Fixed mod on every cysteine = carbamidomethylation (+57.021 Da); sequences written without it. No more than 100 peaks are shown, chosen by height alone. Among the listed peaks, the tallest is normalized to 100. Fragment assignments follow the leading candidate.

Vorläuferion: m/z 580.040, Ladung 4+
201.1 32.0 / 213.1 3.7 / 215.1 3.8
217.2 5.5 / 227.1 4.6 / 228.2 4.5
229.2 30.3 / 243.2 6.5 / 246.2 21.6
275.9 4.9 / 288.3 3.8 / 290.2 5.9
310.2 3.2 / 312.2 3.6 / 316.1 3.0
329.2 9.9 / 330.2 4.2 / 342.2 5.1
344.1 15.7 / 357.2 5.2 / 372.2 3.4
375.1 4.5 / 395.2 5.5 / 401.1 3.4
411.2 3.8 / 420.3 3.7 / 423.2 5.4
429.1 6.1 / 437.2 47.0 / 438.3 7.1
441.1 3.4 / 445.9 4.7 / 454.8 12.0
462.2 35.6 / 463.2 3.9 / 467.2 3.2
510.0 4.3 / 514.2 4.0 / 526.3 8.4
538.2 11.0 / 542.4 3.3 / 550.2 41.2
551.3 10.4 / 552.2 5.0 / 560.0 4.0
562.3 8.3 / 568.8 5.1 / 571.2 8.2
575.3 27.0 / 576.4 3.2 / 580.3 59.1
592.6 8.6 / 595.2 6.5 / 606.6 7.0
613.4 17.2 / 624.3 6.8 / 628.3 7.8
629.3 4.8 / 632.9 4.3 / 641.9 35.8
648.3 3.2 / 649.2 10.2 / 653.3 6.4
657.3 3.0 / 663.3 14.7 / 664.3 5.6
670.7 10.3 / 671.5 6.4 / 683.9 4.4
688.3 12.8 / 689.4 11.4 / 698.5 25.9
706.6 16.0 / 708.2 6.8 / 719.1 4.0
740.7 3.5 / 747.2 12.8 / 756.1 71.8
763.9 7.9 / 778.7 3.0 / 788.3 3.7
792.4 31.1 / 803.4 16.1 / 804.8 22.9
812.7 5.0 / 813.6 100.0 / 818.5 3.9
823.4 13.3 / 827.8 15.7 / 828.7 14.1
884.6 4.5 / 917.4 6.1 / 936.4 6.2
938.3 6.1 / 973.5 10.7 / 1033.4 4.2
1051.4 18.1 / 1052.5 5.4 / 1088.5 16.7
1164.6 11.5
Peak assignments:
ion	m/z
y3	437.2
y4	550.2
b2	201.1
b15^2+	792.4
y14^2+	804.8
b13^2+ or y19^3+	706.6
b16^2+	827.8
y5	663.3
y4 M+1	551.3
b12^2+	670.7
b3	329.2
b10^2+	571.2
b14^2+	763.9
y3 M+1	438.3
y2	290.2
y5 M+1	664.3
b4-17	411.2
b5-18	467.2
Sequence: SIQVGSHFHFAEAN[Deamidated]GALLFDR (tentative); or SIQ[Deamidated]VGSHFHFAEANGALLFDR (doubtful)
Same sequence; the site is what is uncertain.

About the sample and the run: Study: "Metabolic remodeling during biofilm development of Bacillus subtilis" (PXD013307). Origin (species): Bacillus subtilis subsp. subtilis NCIB 3610 = ATCC 6051 = DSM 10. Enzymatic digestion was performed using trypsin. Which fragmentation method? HCD. Expect fragment mass errors of up to 0.5 m/z.